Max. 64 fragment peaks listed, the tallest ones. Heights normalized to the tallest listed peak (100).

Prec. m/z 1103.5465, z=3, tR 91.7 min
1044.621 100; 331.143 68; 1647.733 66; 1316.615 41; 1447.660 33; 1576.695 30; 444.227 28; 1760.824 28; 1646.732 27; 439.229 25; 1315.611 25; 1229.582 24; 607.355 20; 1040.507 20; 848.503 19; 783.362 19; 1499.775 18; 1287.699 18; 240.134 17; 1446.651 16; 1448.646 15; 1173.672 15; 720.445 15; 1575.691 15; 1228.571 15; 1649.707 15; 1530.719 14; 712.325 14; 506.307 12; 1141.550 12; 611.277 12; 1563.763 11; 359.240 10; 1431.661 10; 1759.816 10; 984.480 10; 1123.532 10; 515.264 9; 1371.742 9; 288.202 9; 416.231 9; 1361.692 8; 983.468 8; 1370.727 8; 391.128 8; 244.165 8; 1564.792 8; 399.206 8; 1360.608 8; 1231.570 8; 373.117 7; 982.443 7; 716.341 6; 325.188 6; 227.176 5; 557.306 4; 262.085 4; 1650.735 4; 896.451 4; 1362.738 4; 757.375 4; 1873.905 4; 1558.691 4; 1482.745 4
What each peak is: 288.202 (y2 +LR) | 359.240 (y3 +A) | 506.307 (y4 +F) | 607.355 (y5 +T) | 720.445 (y6 +L) | 848.503 (y7 +Q) | 1044.621 (y9 +PV) | 1173.672 (y10 +E) | 1287.699 (y11 +N) | 1563.763 (y13 +EM[Oxidation]) | 1231.570 (b11) | 1360.608 (b12 +E) | 1431.661 (b13 +A) | 716.341 (b13++) | 1530.719 (b14 +V) | 1873.905 (b17 +TIE) | 1499.775 (y13-CH4SO) | 1123.532 (b20-H2O++) | 325.188 (PVQ internal) | 373.117 (EM[Oxidation]N-H2O internal) | 391.128 (EM[Oxidation]N internal)
Top hit: LSQTSNVDKEEEAVTIEM[Oxidation]NEPVQLTFALR picked at isotope +1
ID confidence: 80%
Alternatives: LSQTSNVDKEEEAVTIEM[Oxidation]N[Deamidated]EPVQLTFALR - 10%; anything else - 10%
A deamidated peptide is hard to tell from a heavier isotope of the unmodified one.
Protein match: Proliferating cell nuclear antigen (PCNA, P12004)
Organism: Homo sapiens
Measured neutral mass: 3307.618 Da (M+1 peak)

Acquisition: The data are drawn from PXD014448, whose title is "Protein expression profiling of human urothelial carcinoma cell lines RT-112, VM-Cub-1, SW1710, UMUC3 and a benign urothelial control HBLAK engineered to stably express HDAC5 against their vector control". This one is from Homo sapiens. Cells lysed in urea/thiourea/CHAPS buffer, proteins stacked in acrylamide gel, in-gel trypsin digestion; label-free LC-MS on Ultimate 3000 RSLC with 2 h gradient and Q Exactive Plus, data-dependent top10; MaxQuant LFQ. Recorded for this sample: strain: RT-112; material: cultured cells; genotype: empty vector control; health: urothelial carcinoma; medium: DMEM GlutaMAX with 10% fetal calf serum. Proteins were proteolysed with trypsin. Fragmentation type: HCD.